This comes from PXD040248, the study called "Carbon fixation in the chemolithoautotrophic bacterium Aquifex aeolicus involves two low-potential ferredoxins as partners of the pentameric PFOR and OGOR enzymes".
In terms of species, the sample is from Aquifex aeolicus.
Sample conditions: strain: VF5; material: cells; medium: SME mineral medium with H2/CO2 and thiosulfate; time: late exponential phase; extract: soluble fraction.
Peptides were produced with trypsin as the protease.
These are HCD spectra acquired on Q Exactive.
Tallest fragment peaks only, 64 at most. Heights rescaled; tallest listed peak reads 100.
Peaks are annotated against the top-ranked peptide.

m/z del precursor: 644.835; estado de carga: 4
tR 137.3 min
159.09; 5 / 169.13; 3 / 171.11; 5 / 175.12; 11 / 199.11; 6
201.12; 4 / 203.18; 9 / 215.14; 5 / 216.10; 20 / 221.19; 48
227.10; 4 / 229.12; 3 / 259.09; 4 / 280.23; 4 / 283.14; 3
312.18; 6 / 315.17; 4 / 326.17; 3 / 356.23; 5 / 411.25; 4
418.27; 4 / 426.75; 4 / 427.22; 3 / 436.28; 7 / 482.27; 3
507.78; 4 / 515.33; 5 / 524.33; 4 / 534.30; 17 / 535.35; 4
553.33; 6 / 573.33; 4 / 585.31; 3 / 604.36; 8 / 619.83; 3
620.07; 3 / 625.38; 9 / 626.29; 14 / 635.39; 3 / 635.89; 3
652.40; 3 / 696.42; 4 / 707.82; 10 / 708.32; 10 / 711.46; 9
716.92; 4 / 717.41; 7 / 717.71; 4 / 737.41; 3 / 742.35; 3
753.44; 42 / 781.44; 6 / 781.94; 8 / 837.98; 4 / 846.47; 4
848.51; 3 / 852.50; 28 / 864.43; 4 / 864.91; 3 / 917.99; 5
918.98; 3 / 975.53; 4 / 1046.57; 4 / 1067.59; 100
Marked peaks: 159.09 immonium W, 171.11 a2, 175.12 y1, 199.11 b2, 356.23 y6++, 427.22 b4, 515.33 y4, 553.33 y9++, 652.40 y11++, 711.46 y6, 716.92 y12++, 742.35 b6, 781.44 y13++, 837.98 y14++, 848.51 y7, 864.91 b14++, 917.99 y15++
Proposed sequence: TPEVWEC[Carbamidomethyl]LEEVVKEHPVLLNR
Conf.: 99%
Could also be: n/a
Molecular formula: C115H182N30O35S
Monoisotopic mass: 2575.3105 Da
Share of listed intensity explained: 16%
Species: Aquifex aeolicus
Neutral mass: 2575.311 Da
Order not shown by the fragments: T1-P2, E3-V4, W5-E6, K13-E14, P16-V17, L18-N20